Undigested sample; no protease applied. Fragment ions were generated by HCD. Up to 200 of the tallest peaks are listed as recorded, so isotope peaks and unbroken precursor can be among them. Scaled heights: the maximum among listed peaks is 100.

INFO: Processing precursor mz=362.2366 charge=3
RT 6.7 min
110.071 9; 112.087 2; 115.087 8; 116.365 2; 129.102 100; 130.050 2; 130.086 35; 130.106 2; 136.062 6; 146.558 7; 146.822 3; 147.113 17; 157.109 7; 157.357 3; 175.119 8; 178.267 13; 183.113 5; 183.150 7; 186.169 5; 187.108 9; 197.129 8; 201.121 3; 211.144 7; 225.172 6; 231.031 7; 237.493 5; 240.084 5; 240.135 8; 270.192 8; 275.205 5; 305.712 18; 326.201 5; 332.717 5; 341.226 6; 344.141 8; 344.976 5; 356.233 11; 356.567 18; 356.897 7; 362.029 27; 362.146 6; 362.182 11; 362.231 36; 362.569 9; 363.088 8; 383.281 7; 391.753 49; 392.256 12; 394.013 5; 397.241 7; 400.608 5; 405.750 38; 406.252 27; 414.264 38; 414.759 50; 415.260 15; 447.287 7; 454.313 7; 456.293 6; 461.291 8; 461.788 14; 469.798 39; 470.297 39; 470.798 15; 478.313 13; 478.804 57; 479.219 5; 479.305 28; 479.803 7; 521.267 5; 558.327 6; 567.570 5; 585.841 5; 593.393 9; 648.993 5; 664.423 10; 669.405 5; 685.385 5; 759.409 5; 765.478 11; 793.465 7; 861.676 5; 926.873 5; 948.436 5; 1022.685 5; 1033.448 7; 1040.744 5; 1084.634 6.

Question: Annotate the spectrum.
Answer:
y1 +K: 147.113
y2 +K: 275.205
b2 +RL: 270.192
b3 +L: 383.281
b4 +A: 454.313
b5++ +R: 305.712
b6++ +A: 341.226
b7++ +E: 405.750
b8++ +K: 469.798
y1-H2O: 129.102
y1-NH3: 130.086
y8-NH3++: 456.293
b5-NH3: 593.393
b6-NH3: 664.423
b6-NH3++: 332.717
b7-NH3: 793.465
b7-NH3++: 397.241
b8-NH3++: 461.291
precursor-H2O+++: 356.233
imm(R-NH3): 112.087
y1-H2O 13C: 130.106
b7++ 13C: 406.252
b8++ 13C: 470.297
b8++ 13C2: 470.798

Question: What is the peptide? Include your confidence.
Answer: RLLARAEKK (confident)

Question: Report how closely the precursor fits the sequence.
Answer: That is an error of +0.3 ppm, since the calculated m/z is 362.2365.

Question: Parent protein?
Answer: Large ribosomal subunit protein eL8 (RPL7A, P62424), residues 113 to 121.